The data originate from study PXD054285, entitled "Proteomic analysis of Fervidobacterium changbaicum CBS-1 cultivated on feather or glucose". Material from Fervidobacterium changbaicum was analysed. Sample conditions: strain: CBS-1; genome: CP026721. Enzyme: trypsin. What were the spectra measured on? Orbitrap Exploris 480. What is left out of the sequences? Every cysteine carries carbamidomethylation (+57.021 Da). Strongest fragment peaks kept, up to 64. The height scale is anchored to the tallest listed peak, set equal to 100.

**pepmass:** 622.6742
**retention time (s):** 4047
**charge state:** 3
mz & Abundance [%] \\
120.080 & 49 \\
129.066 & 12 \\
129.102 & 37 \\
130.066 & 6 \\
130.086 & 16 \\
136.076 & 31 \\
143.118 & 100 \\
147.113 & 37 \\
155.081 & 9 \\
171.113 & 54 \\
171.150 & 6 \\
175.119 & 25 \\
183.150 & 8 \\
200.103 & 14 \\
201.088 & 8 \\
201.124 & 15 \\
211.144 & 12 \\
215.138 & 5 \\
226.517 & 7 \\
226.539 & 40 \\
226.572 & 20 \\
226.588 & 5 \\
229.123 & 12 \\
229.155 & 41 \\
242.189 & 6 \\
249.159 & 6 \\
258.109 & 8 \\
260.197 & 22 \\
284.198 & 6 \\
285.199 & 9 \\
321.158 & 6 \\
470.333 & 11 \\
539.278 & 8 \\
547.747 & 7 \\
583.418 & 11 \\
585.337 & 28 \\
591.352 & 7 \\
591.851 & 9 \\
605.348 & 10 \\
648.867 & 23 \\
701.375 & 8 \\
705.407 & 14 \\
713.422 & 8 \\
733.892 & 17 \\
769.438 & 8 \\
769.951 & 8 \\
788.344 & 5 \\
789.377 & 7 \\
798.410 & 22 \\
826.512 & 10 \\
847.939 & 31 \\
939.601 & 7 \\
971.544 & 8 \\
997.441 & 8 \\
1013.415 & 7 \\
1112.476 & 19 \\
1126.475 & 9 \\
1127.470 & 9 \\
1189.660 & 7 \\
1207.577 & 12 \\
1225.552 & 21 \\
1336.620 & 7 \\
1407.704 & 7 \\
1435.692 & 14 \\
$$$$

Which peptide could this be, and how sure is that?
GAAEGALDAGNILKPELAR
P(correct): 99%

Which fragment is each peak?
b2 at 129.066; y1 at 175.119; b3 at 200.103; y5 at 585.337; y11^2+ at 591.352; y11^2+ M+1 at 591.851; y12^2+ at 648.867; y13^2+ at 705.407; y6 at 713.422; y15^2+ at 769.438; y7 at 826.512; y8 at 939.601

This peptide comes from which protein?
ATP-dependent Clp protease ATP-binding subunit (CBS1_09275, A0ABX5QTW8), residues 289 to 307.

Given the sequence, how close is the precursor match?
Theoretical m/z 622.6742; mass error +0.1 ppm.

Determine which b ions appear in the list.
b2 and b3.

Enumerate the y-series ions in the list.
y1, y5, y6, y7, y8, y11, y12, y13 and y15.